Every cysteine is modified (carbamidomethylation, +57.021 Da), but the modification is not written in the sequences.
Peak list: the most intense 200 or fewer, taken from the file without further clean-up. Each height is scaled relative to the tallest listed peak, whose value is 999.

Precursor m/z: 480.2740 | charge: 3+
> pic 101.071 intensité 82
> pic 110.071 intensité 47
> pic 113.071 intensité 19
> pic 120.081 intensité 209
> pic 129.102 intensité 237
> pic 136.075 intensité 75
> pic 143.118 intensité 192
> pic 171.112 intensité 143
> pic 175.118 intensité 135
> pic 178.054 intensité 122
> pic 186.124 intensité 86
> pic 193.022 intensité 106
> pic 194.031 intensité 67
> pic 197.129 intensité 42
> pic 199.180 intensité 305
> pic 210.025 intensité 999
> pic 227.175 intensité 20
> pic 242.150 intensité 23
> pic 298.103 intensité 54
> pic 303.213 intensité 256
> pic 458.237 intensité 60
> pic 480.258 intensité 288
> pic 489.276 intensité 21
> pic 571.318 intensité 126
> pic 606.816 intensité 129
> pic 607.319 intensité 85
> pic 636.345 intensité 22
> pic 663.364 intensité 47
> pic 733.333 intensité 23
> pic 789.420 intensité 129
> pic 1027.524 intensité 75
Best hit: IIGKYDLFADKR (very strong, 99%)
Monoisotopic mass: 1437.7980 Da; Bond coverage: 7 of 11; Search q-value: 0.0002; From protein: Exopolysaccharide transport protein (PP_3127, Q88I74); Position in protein: 91-102
What each peak is:
- imm F, 120.081
- imm Y, 136.075
- y1, 175.118
- a2, 199.180
- b2, 227.175
- y2, 303.213
- y4, 489.276
- y10^2, 606.816
- y10^2 M+1, 607.319
- y5, 636.345
- y11^2, 663.364
- y8, 1027.524

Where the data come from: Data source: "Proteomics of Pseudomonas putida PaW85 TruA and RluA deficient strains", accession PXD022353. The sample under study is from Pseudomonas putida KT2440. The sample: strain: PaW85 (KT2440 isogenic); material: whole cells; genotype: truA deletion; medium: M9 glucose + casamino acids; time: mid-log phase. Enzymatic digestion was performed using trypsin. Data acquired on LTQ Orbitrap XL.